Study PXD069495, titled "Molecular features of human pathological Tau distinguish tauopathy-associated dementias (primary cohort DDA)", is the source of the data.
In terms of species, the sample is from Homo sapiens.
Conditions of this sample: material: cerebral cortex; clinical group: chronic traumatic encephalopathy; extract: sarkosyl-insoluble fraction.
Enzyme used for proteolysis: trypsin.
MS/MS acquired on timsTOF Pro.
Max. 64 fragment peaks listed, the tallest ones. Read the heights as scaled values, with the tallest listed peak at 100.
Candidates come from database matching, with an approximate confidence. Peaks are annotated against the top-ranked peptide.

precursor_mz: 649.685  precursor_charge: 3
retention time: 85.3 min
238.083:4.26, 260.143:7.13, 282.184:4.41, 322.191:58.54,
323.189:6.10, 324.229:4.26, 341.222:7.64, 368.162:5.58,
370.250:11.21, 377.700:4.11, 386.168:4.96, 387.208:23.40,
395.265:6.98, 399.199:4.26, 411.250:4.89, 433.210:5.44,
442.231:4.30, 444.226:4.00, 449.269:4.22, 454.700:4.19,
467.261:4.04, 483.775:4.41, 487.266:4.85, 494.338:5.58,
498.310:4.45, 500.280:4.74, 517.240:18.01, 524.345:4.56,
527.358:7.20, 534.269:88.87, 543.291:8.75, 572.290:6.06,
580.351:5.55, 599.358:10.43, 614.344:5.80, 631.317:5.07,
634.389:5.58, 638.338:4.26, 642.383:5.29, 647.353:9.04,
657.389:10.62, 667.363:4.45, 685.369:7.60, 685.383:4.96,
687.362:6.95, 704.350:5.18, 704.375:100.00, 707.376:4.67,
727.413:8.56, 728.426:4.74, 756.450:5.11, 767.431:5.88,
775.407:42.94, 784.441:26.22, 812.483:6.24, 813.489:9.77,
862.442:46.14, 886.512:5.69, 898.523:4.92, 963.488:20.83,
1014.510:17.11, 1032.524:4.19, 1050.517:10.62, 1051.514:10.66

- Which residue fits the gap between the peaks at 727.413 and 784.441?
  Between the peaks lies a gap of 57.028, matching glycine (G), for which the residue mass is 57.021.

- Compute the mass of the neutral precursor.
  Neutral mass: 1946.033 Da; formula: (m/z − 1.00728) × 3.

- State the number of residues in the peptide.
  Residue count: 19.

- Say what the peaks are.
  y2+ (322.191); b3+ (387.208); C[Propionamide]LVG internal (444.226); b4+ (500.280); y4-NH3+ (517.240); y4+ (534.269); b5+ (599.358); y5+ (647.353); y6+ (704.375); b7+ (727.413); y7+ (775.407); b8+ (784.441); y8+ (862.442); y9+ (963.488); y10-H2O+ (1032.524); y10+ (1050.517); y10+ isotope (1051.514)

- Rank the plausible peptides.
  VIC[Propionamide]LVGAGISTSAGIPDFR
Assignment confidence: high

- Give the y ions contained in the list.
  y2, y4, y5, y6, y7, y8, y9 and y10.

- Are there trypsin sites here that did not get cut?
  Missed cleavages: none.

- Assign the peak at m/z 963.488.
  m/z 963.488 is labelled y9+, which refers to the last 9 residues (TSAGIPDFR), charge 1+.